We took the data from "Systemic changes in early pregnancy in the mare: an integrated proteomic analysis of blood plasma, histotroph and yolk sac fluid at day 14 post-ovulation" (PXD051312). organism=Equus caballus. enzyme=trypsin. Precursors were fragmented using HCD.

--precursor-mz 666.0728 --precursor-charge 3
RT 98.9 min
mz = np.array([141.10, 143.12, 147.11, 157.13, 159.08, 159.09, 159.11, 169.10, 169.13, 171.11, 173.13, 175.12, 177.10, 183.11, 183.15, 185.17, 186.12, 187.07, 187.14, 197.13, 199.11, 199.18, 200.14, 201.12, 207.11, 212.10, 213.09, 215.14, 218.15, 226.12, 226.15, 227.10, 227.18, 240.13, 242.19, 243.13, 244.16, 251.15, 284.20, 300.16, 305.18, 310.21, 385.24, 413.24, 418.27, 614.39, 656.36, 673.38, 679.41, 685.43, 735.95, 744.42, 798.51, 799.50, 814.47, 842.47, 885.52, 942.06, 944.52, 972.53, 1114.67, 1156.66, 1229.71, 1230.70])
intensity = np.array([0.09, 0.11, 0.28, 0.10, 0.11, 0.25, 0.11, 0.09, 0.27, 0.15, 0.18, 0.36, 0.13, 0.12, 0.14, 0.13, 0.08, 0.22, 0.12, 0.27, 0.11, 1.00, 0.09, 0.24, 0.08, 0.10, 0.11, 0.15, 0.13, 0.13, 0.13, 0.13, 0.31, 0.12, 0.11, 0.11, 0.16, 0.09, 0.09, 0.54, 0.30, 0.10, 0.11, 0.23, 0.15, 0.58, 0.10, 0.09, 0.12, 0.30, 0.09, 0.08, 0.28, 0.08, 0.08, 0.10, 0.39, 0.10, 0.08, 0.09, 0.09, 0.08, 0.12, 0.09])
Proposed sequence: LLGELLKDSTKLAPVLSAK
Estimated probability: 99%
Share of listed intensity explained: 66%
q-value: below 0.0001
From protein: Transaldolase (TALDO1, A0A5F5PF23)
Protein positions: 259-277
Organism: Equus caballus
Fragment assignments: 141.10 -> int AP-28, 143.12 -> int LG-28, 147.11 -> y1, 159.08 -> int SA, 169.10 -> int AP, 169.13 -> int PV-28, 171.11 -> int LG, 187.07 -> int GE, 197.13 -> int PV, 199.18 -> a2, 200.14 -> y2-18, 201.12 -> y2-17, 215.14 -> int EL-28, 218.15 -> y2, 227.18 -> b2, 242.19 -> int LK, 243.13 -> int EL, 284.20 -> b3, 300.16 -> int LGE, 305.18 -> y3, 310.21 -> int PVL, 385.24 -> a4, 413.24 -> b4, 418.27 -> y4, 614.39 -> y6, 679.41 -> y13^2+, 685.43 -> y7, 735.95 -> y14^2+, 798.51 -> y8, 885.52 -> y17^2+, 942.06 -> y18^2+, 1114.67 -> y11, 1229.71 -> y12